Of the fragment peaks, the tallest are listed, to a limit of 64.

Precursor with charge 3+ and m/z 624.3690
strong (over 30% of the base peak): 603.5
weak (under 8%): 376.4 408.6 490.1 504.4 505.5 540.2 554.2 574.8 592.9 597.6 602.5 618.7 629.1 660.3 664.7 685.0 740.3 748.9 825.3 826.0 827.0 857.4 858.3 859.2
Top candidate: [TMT6plex]-VK[TMT6plex]EYQM[Oxidation]ELK[TMT6plex]
Certainty: strong
PTMs: a TMT 6/10/11-plex tag on the N-terminus, a TMT 6/10/11-plex tag on K2, oxidation on M6 and a TMT 6/10/11-plex tag on K9; Molecular formula: C76[13C]12H146N15[15N]3O23S; Theoretical neutral mass: 1870.0843 Da; Mass error: +0.5 ppm; Explained intensity: 6%; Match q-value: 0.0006
Identified fragments:
  554.2 b5²⁺
  490.1 b4²⁺
  376.4 y1

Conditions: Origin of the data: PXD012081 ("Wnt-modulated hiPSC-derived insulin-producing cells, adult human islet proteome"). Sample species: Homo sapiens. Recorded for this sample: run type: fraction series; material: hiPSC-derived pancreatic endocrine cells and adult pancreatic islets (mixed in TMT pool); extract: basic pH reversed-phase peptide fraction. The enzyme used for digestion was trypsin. Instrument: Orbitrap Fusion, CID. Fragment m/z values are accurate only to about 0.5.